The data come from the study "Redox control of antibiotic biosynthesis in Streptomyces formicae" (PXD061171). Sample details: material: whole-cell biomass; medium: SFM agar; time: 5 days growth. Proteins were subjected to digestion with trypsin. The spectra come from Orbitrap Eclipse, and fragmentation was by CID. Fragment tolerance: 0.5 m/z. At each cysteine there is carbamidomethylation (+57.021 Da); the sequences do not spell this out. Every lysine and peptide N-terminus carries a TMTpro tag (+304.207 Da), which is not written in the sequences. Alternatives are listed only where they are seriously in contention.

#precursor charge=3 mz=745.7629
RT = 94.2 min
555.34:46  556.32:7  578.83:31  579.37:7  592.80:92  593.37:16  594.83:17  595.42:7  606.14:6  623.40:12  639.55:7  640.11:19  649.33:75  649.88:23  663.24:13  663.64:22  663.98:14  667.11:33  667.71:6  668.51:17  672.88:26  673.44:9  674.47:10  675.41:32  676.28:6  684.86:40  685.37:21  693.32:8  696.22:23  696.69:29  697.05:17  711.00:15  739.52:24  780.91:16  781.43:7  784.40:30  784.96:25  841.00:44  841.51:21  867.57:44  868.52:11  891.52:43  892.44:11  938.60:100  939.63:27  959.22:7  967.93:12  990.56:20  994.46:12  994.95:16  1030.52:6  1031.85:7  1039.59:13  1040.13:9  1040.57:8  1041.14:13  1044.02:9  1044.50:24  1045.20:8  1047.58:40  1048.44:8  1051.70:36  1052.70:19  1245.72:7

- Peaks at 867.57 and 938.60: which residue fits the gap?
  For a gap of 71.03, the match is alanine (A), with residue mass 71.04.

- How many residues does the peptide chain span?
  Number of residues: 19.

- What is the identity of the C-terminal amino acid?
  Arginine (R)

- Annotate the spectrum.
  - 555.34: y5
- 668.51: y6
- 739.52: y7
- 867.57: y8
- 938.60: y9
- 1051.70: y10
- 594.83: y11^2+
- 1245.72: y12
- 623.40: y12^2+
- 672.88: y13^2+
- 780.91: y15^2+
- 675.41: b4
- 891.52: b6
- 990.56: b7
- 1047.58: b8
- 592.80: b9^2+
- 649.33: b10^2+
- 684.86: b11^2+
- 784.40: b13^2+
- 841.00: b14^2+
- 556.32: y5 13C
- 676.28: b4 13C
- 868.52: y8 13C
- 892.44: b6 13C
- 939.63: y9 13C
- 1048.44: b8 13C
- 1052.70: y10 13C

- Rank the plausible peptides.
  AALDTDVGHLAQALPALVR
Confidence: confident, 99%

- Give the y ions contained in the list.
  y5, y6, y7, y8, y9, y10, y11, y12, y13 and y15.